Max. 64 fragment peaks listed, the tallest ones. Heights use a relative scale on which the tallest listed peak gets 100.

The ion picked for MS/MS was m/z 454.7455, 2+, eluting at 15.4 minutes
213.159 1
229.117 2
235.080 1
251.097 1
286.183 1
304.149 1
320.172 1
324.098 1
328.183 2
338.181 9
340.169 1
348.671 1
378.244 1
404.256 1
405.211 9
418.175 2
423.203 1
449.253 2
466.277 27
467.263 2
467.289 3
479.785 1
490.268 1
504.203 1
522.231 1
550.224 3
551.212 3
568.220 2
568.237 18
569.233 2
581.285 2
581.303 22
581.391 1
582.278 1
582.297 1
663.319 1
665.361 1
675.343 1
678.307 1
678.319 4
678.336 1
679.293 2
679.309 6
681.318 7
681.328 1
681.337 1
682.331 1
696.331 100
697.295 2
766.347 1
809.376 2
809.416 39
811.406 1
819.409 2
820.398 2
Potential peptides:
#1 VIDDYRK (95%)
Mods: none
Molecular formula: C40H65N11O13
Precursor mass error: +0.1 ppm
Share of listed intensity explained: 71%
Cleavages seen: 4 of 6
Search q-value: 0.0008
From protein: Tubulin-like protein CetZ (NEF87_000710, A0ABY6HLN7)
Order taken from the database: Y5-K7
Peak assignments:
| m/z | ion |
|---|---|
| 466.277 | y(3)+ |
| 581.303 | y(4)+ |
| 696.331 | y(5)+ |
| 348.671 | y(5)++ |
| 809.416 | y(6)+ |
| 405.211 | y(6)++ |
| 213.159 | b(2)+ |
| 328.183 | b(3)+ |
| 449.253 | y(3)-NH3+ |
| 678.319 | y(5)-H2O+ |
| 679.309 | y(5)-NH3+ |
| 229.117 | int. ID |
| 320.172 | int. YR |
| 550.224 | int. DDYR |

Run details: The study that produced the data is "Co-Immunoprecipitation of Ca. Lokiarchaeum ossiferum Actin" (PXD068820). Source organism: Candidatus Lokiarchaeum ossiferum. Recorded for this sample: material: formaldehyde-crosslinked cell lysate; treatment: anti-Lokiactin antibody pull-down; extract: immunoprecipitation, on-bead digest. Digest: trypsin. Source instrument: timsTOF HT.